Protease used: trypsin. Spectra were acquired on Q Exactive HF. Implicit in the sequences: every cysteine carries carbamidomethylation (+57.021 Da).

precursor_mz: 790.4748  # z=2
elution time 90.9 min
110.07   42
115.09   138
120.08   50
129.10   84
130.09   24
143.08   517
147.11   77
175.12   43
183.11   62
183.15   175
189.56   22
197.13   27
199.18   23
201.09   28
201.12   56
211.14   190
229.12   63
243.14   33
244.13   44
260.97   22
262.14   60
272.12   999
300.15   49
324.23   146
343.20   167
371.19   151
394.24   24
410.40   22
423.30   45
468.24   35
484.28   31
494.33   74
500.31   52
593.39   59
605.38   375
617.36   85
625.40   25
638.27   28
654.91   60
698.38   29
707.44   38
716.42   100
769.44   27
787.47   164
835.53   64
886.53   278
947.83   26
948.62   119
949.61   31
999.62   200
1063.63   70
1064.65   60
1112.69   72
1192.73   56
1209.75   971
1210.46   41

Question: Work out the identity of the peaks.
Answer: 115.09 [a2+], 129.10 [y1-H2O+], 130.09 [y1-NH3+], 143.08 [b2+], 147.11 [y1+], 183.15 [internal PI-CO], 197.13 [internal VP], 201.09 [internal AE], 201.12 [internal EV-CO], 211.14 [internal PI], 229.12 [internal EV], 243.14 [internal NK], 244.13 [a3+], 262.14 [y2+], 272.12 [b3+], 324.23 [internal PII], 343.20 [a4+], 371.19 [b4+], 394.24 [y7++], 423.30 [internal VPII], 468.24 [b5+], 494.33 [internal PIIVA], 500.31 [y9++], 605.38 [y11++], 617.36 [y5+], 654.91 [y12++], 716.42 [y6+], 787.47 [y7+], 886.53 [y8+], 999.62 [y9+], 1112.69 [y10+], 1192.73 [y11-NH3+], 1209.75 [y11+]

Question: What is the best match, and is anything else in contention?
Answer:
- AAEVPIIVAVNKIDK [confident, 99%]

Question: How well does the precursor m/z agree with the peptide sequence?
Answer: The mass error is +0.4 ppm, as the calculated m/z is 790.4745.